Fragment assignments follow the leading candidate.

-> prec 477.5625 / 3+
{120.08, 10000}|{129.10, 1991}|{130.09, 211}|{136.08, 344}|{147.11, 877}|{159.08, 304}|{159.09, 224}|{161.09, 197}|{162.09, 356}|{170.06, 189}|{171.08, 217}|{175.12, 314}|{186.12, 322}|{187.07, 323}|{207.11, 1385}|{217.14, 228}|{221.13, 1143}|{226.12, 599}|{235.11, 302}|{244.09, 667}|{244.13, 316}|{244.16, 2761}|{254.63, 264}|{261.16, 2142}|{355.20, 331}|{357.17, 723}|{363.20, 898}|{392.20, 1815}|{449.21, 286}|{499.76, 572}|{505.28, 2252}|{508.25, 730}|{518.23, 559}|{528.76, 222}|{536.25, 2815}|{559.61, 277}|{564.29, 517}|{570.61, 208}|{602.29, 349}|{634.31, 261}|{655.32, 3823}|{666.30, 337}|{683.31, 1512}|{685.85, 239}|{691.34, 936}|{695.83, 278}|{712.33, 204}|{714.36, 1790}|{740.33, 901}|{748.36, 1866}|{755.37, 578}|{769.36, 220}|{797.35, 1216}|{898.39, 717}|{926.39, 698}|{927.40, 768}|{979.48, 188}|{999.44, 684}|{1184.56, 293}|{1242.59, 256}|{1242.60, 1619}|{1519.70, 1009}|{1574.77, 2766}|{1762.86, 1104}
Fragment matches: 120.08 F immonium, 129.10 y1-18, 130.09 y1-17, 136.08 Y immonium, 147.11 y1, 159.08 GE-28 internal, 187.07 GE internal, 207.11 SF-28 internal, 235.11 SF internal, 244.09 GGE internal, 244.13 y2-17, 261.16 y2, 392.20 y3, 449.21 b3, 505.28 y4, 508.25 a4, 518.23 b4-18, 536.25 b4, 634.31 y5, 655.32 a5, 683.31 b5, 691.34 y6, 740.33 b6, 748.36 y7, 769.36 a7, 797.35 b7, 926.39 b8, 927.40 b8 13C
Top hit: YRESFGGELMNK
Confidence in the match: 99%
Lower-ranked matches: none
Modified residues: none; Calculated mass: 1429.6660 Da; Backbone bonds with an ion: 9 of 11; Residues whose order the peaks leave open: Y1-E3

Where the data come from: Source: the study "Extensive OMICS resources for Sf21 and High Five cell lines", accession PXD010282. Species in the dataset: Spodoptera frugiperda and Trichoplusia ni. Conditions of this sample: strain: High Five; material: cells; extract: tryptic peptides, high pH reversed-phase prefractionated; method: MaxQuant Andromeda peak list, HCD FTMS. Proteolytic enzyme: trypsin. Processing: isotope clusters collapsed and converted to charge 1; other peaks left as measured.